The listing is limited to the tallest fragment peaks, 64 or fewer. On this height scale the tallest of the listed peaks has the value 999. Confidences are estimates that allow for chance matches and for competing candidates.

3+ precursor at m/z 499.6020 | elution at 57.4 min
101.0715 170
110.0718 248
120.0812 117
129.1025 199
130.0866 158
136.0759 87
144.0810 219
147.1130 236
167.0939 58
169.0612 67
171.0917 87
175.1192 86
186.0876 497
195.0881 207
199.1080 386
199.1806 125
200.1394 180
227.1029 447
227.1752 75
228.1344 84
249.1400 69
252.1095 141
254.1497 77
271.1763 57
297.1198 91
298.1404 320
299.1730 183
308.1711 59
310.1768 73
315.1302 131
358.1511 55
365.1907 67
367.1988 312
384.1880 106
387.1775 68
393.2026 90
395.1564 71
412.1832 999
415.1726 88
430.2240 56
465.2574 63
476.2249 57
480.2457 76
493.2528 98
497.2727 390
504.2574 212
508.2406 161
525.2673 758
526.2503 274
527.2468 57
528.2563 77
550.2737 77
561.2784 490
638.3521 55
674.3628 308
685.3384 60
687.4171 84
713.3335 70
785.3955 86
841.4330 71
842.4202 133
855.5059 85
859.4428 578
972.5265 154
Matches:
1) PEANILGQIGHGYK, 0.99
Elemental formula: C67H105N19O20
Theoretical neutral mass: 1495.7783 Da
Cleavages seen: 11 of 13
Order not shown by the fragments: P1-E2, G7-Q8
Ions assigned: {"101.0715": "imm(Q)", "110.0718": "imm(H)", "129.1025": "y1-H2O", "130.0866": "y1-NH3", "136.0759": "imm(Y)", "147.1130": "y1", "167.0939": "internal GH-CO", "186.0876": "internal AN", "195.0881": "internal GH", "199.1080": "a2", "199.1806": "internal IL-CO", "200.1394": "internal NI-CO", "227.1029": "b2", "227.1752": "internal IL", "228.1344": "internal NI", "252.1095": "internal GHG", "297.1198": "internal EAN-H2O", "298.1404": "b3", "299.1730": "internal ANI", "308.1711": "internal IGH", "310.1768": "y2", "315.1302": "internal EAN", "358.1511": "internal HGY", "365.1907": "internal IGHG", "367.1988": "y3", "384.1880": "a4", "393.2026": "y7-NH3++", "395.1564": "b4-NH3", "412.1832": "b4", "415.1726": "internal GHGY", "430.2240": "y8++", "497.2727": "a5", "504.2574": "y4", "508.2406": "b5-NH3", "525.2673": "b5", "561.2784": "y5", "638.3521": "b6", "674.3628": "y6", "785.3955": "y7-NH3", "842.4202": "y8-NH3", "859.4428": "y8", "972.5265": "y9"}

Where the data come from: Source species: Homo sapiens. Sample conditions: material: liver tissue; method: LC-MS/MS, Q Exactive HF. Peptides were fragmented with HCD.